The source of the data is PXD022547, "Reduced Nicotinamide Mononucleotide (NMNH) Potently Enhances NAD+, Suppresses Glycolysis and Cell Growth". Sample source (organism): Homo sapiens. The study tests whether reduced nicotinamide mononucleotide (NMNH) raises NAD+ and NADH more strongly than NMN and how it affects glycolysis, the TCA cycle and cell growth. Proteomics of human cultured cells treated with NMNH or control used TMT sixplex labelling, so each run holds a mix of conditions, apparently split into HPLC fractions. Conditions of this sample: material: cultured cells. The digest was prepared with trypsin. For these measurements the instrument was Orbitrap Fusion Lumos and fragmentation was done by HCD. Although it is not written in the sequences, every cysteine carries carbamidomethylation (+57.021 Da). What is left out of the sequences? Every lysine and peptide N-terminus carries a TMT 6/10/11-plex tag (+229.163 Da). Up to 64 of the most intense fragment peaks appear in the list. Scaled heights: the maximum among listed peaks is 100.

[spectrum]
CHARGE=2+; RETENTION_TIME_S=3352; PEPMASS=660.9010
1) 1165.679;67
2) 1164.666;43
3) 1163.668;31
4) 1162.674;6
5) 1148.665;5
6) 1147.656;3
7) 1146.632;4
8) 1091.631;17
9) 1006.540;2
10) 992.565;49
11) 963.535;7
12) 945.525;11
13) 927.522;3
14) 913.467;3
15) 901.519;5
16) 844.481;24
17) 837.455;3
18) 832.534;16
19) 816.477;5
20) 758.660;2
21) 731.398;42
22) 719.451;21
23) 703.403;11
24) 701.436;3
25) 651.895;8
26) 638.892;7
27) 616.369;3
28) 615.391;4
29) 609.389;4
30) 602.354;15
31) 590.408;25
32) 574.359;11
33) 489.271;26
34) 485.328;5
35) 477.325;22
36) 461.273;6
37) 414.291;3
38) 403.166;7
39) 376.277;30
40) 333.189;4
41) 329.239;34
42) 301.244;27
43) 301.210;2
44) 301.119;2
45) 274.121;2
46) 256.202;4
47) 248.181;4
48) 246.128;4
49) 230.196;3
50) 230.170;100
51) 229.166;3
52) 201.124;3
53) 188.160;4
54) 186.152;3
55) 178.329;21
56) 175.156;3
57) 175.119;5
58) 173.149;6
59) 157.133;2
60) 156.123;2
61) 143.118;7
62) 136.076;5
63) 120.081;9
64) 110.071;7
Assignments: 230.170 -> cleaved tag, 246.128 -> CL-CO internal, 274.121 -> CL internal, 301.244 -> a1+, 329.239 -> b1+, 376.277 -> y1+, 403.166 -> CLE internal, 461.273 -> a2+, 477.325 -> y2+, 489.271 -> b2+, 574.359 -> a3+, 590.408 -> y3+, 602.354 -> b3+, 651.895 -> prec-H2O++, 701.436 -> y4-H2O+, 703.403 -> a4+, 719.451 -> y4+, 731.398 -> b4+, 832.534 -> y5+, 844.481 -> b5+, 927.522 -> b6-H2O+, 945.525 -> b6+, 992.565 -> y6+
Best hit: VCLELTK
Confidence: 0.99
Mods: only the fixed ones | Share of listed intensity explained: 60% | Bonds covered: 6 of 6 | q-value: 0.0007 | Source protein: Cdc42-interacting protein 4 (TRIP10, Q15642) | Residues: 98-104 | Protein's organism: Homo sapiens